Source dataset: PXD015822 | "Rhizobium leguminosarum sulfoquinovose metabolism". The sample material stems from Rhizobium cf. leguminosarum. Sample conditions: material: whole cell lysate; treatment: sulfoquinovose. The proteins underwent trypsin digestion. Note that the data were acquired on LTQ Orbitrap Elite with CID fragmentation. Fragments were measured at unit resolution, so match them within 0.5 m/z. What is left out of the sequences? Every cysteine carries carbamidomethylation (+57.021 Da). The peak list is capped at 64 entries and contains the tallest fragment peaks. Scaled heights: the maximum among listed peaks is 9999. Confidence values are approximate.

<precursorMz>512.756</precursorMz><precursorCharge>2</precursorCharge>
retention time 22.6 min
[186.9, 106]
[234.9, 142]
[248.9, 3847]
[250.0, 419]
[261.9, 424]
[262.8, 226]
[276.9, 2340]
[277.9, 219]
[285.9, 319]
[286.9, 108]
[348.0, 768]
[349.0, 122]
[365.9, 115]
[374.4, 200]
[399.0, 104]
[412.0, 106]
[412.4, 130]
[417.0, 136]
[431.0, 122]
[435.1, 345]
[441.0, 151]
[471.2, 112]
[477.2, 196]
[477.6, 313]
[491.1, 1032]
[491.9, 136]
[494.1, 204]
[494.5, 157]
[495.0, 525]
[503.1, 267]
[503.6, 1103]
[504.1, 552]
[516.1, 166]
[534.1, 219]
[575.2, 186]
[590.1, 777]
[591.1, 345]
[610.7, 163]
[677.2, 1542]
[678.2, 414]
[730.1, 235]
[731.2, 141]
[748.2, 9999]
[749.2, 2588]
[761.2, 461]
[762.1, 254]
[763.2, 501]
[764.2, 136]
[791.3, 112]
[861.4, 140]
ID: YIASVNDSR
Match probability: 99%
Modifications: none
Calculated monoisotopic mass: 1023.4985 Da
Bond coverage: 5 of 8
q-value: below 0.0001
Explained peaks:
248.9: a2
261.9: y2
276.9: b2
348.0: b3
435.1: b4
491.1: y4
491.9: y4 isotope
503.6: precursor-18^2+
534.1: b5
590.1: y5
591.1: y5 isotope
677.2: y6
678.2: y6 isotope
730.1: y7-18
748.2: y7
749.2: y7 isotope
763.2: b7
764.2: b7 isotope